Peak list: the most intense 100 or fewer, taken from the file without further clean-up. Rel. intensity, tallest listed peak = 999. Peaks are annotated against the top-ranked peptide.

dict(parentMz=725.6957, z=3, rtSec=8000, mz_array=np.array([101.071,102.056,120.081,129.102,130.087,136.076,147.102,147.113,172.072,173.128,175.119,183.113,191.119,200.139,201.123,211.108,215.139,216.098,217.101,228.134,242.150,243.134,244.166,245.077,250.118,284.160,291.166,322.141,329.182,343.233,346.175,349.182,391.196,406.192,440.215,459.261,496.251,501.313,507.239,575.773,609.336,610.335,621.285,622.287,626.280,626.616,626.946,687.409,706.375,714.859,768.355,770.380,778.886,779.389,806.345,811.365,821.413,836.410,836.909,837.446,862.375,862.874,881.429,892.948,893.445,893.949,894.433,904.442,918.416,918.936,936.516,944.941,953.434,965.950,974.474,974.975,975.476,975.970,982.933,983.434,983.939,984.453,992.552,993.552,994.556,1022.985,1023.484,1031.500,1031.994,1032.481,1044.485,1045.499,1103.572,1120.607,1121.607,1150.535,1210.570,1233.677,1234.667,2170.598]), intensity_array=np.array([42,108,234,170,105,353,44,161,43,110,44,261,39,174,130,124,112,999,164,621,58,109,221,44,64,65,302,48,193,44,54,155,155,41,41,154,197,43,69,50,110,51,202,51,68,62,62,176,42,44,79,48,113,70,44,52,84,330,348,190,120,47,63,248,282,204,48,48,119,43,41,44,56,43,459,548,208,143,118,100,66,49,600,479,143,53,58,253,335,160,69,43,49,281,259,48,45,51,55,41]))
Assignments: y1 +K = 147.113, y3 +GS = 291.166, y4 +D = 406.192, y5 +T = 507.239, y6 +N = 621.285, y7 +F = 768.355, y8 +L = 881.429, y9 +Y = 1044.485, y13(2+) = 778.886, y14(2+) +D = 836.410, y15(2+) +L = 892.948, y16(2+) +Y = 974.474, y17(2+) +N = 1031.500, b2 +IN = 228.134, b3 +Y = 391.196, y1-H2O = 129.102, y1-NH3 = 130.087, y13-NH3(2+) = 770.380, y16-NH3(2+) = 965.950, y17-NH3(2+) = 1022.985, b2-NH3 = 211.108, a2 = 200.139, immonium E = 102.056, immonium F = 120.081, immonium Y = 136.076, y6 isotope = 622.287, y13(2+) isotope = 779.389, y14(2+) isotope = 836.909, y15(2+) isotope = 893.445, y15(2+) 2nd isotope = 893.949, y16(2+) isotope = 974.975, y16(2+) 2nd isotope = 975.476, y16(2+) 3rd isotope = 975.970, y17-NH3(2+) isotope = 1023.484, y17(2+) isotope = 1031.994
Best match: INYLDENRIYLFNTDGSK
Match confidence: confident, 99%
Share of listed intensity explained: 47%
Cleavages seen: 13 of 17
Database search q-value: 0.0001
Source protein: Progestagen associated endometrial protein (PAEP, F6YKN5)
Residues: 110-127
Species: Macaca mulatta
Measured neutral mass: 2174.065 Da
Likely interfering peptide: TNIQGVNLLFSSR/2 at m/z 724.90, with y1 = 175.119, b2 = 216.098, b3 = 329.182, y3 = 349.182, y4 = 496.251, y5 = 609.336, y9 = 992.552, y10 = 1120.607

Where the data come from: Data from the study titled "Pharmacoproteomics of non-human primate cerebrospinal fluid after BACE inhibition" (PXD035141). The sample was prepared from Macaca mulatta. Recorded for this sample: material: cerebrospinal fluid. enzyme=trypsin. Peptides were fragmented with HCD and the spectra were recorded on Q Exactive.